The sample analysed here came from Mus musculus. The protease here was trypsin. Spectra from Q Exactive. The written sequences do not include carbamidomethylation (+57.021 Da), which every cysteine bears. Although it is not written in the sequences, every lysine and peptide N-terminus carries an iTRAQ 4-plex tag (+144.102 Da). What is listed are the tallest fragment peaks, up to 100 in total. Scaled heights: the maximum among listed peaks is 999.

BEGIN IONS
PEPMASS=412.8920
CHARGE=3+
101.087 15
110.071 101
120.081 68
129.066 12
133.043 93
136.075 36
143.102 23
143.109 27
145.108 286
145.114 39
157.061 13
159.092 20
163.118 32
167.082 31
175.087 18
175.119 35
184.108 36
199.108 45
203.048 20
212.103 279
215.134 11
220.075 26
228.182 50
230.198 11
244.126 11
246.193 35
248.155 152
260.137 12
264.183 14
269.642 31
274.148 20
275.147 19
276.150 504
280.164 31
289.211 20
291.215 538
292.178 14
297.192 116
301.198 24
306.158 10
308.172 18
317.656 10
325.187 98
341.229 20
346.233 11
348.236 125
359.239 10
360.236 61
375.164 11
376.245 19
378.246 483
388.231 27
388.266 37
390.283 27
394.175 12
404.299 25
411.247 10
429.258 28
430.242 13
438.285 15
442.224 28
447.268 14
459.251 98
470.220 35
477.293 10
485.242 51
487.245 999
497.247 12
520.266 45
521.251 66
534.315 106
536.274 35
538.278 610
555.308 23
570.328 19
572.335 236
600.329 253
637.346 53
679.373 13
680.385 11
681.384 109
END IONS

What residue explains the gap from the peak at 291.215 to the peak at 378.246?
Measured gap 87.031 versus residue mass 87.032: a match to serine (S).

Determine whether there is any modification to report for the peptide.
The answer is no.

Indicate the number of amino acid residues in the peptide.
The peptide has 8 residues.

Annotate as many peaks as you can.
291.22: y1
378.25: y2
538.28: y3
269.64: y3++
637.35: y4
276.15: b1
487.25: b3
600.33: b4
360.24: y2-H2O
520.27: y3-H2O
521.25: y3-NH3
470.22: b3-NH3
681.38: b5-H2O
248.16: a1
459.25: a3
572.34: a4
184.11: internal PN-CO
212.10: internal PN
325.19: internal PNI
133.04: immonium C(cam)
145.11: intact tag

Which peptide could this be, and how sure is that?
1) MPNIVCSK (prob. 0.99)

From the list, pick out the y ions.
y1, y2, y3 and y4.

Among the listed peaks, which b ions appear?
b1, b3 and b4.

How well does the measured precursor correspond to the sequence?
The calculated m/z equals 412.8943; accordingly, the error equals -5.5 ppm.

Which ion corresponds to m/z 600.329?
The ion observed at m/z 600.329 is b4. It represents the first 4 residues (MPNI), charge 1+.